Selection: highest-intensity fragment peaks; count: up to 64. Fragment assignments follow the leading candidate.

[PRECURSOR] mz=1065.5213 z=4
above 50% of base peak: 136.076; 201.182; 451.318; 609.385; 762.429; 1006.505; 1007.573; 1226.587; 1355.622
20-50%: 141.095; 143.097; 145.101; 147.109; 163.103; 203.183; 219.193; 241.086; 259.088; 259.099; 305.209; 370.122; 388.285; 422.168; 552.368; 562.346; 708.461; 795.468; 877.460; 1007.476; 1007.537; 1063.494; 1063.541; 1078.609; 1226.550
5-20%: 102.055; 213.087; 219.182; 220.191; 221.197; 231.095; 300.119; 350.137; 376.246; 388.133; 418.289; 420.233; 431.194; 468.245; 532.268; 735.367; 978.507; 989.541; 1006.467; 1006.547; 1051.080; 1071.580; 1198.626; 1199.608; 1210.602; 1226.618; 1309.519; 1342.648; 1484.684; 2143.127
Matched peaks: 451.318: y1 +K(+304.21), 552.368: y2 +T, 609.385: y3 +G, 708.461: y4 +V, 1007.573: y7 +PDS, 1078.609: y8 +A, 1210.602: y16^2+, 762.429: b4, 877.460: b5 +D, 1006.505: b6 +E, 1063.541: b7 +G, 532.268: b7^2+, 1226.587: b8 +Y, 1355.622: b9 +E, 1484.684: b10 +E, 978.507: a6, 300.119: int. PDS, 350.137: int. EGY, 388.133: int. EEE, 102.055: imm(E), 136.076: imm(Y)
Shortlist:
  (+42.01)-GETK(+304.21)DEGYEEELLDYEEEDEK(+304.21)APDSVGTK(+304.21) (0.99)
Precursor error: -0.5 ppm; Bond coverage: 14 of 28; Protein match: Helicase ATP-binding domain-containing protein (Ahy_B06g085559, A0A444YUY3); Taxon: Arachis hypogaea; Observed mass: 4258.056 Da; Residues the ladder does not order: G1-K4, E11-L13, D14-K21, P23-S25

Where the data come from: Sample species: Arachis hypogaea. Sample details: run type: fraction series; material: shell; extract: high-pH reversed-phase peptide fraction; itraq channels: mixed treatment conditions. Protein cleavage by trypsin. Tandem mass spectra were obtained on TripleTOF 5600.